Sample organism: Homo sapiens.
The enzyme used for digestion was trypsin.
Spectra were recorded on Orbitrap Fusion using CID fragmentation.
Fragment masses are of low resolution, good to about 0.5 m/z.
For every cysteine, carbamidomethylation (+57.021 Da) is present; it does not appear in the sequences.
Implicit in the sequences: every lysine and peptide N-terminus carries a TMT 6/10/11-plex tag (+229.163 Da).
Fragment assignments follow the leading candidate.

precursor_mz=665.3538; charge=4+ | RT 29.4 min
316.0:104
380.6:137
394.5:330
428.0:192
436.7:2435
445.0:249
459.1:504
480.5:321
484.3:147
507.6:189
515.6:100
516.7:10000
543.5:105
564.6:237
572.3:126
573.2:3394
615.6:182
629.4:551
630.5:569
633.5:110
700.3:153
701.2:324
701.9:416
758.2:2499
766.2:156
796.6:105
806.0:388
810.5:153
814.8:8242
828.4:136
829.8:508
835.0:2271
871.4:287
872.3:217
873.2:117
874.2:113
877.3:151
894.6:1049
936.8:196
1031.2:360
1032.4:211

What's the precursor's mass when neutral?
2657.386 Da, the result of (m/z minus 1.00728) times 4.

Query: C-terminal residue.
Arginine, written R.

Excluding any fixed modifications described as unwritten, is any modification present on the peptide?
Modifications to report: none.

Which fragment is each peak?
b(5)²⁺ 516.7
y(13)²⁺ 814.8
y(8)²⁺ 573.2
b(10)²⁺ 758.2
y(5)²⁺ 436.7
b(13)²⁺ 894.6
b(12)²⁺ 829.8
b(3)²⁺ 394.5
y(5) 871.4

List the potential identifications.
KAEEDPEAADSGEPQNKR
P(correct): 99%

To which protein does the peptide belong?
Telomeric repeat-binding factor 2-interacting protein 1 (TERF2IP, Q9NYB0), residues 212 to 229.

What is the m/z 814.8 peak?
The peak at m/z 814.8 is y(13)²⁺: the last 13 residues (PEAADSGEPQNKR), charge 2+.

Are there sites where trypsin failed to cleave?
The peptide has 2, after K1 and K17.

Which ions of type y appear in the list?
y5, y8 and y13.